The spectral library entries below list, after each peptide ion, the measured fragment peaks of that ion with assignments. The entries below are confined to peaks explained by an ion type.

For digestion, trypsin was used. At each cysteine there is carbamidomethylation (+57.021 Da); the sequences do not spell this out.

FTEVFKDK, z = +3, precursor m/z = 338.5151
765.411,3.4 (y6);
636.371,20.1 (y5);
537.303,17.1 (y4);
519.294,2.2 (y4-H2O);
490.266,4.5 (int. VFKD);
433.734,3.8 (y7++);
424.729,1.7 (y7-H2O++);
391.197,4.0 (int. FKD);
390.234,9.1 (y3);
374.205,7.4 (y6-H2O++);
372.224,2.9 (y3-H2O);
360.156,1.2 (b3-H2O);
330.166,2.0 (int. TEV);
318.689,1.4 (y5++);
276.170,6.3 (int. FK);
269.155,1.5 (y4++);
262.139,11.3 (y2);
249.124,1.3 (b2);
247.145,1.4 (int. VF);
244.129,3.0 (y2-H2O);
231.112,2.2 (b2-H2O);
231.098,18.3 (int. TE);
221.128,3.4 (a2);
219.149,1.9 (int. VF-CO);
213.087,3.4 (int. TE-H2O);
203.102,25.0 (int. TE-CO);
147.113,8.8 (y1);
130.086,5.4 (y1-NH3);
129.102,22.5 (y1-H2O);
120.081,100.0 (immonium F);
102.055,1.4 (immonium E)
Reliability: 99%

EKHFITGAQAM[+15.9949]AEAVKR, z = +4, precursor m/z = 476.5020
891.469,21.6 (y8);
827.471,35.2 (y8-CH4SO);
820.434,15.4 (y7);
756.436,24.8 (y7-CH4SO);
673.397,75.8 (y6);
625.319,13.3 (y12++ 13C);
624.821,12.8 (y12++);
602.361,46.9 (y5);
574.297,16.0 (y11++);
545.786,15.8 (y10++);
542.274,15.7 (b4);
524.260,26.6 (b4-H2O);
510.268,12.9 (y9++);
506.763,16.7 (b9++);
501.758,37.8 (y9-NH3++);
501.262,25.1 (y9-H2O++);
498.254,11.7 (b9-NH3++);
473.318,65.5 (y4);
446.238,30.4 (y8++);
414.242,20.8 (y8-CH4SO++);
402.282,29.9 (y3);
377.191,14.1 (b3-H2O);
337.202,16.0 (y6++);
303.213,19.5 (y2);
285.134,12.9 (int. HF);
258.144,14.5 (b2);
257.124,12.1 (int. GAQ);
240.133,12.0 (b2-H2O);
237.163,12.0 (y4++);
200.103,14.9 (int. AQ);
175.119,61.9 (y1);
159.077,21.5 (int. TG);
129.066,16.3 (int. GA);
120.081,100.0 (immonium F);
110.071,27.5 (immonium H);
101.071,34.1 (immonium Q)
Reliability: 99%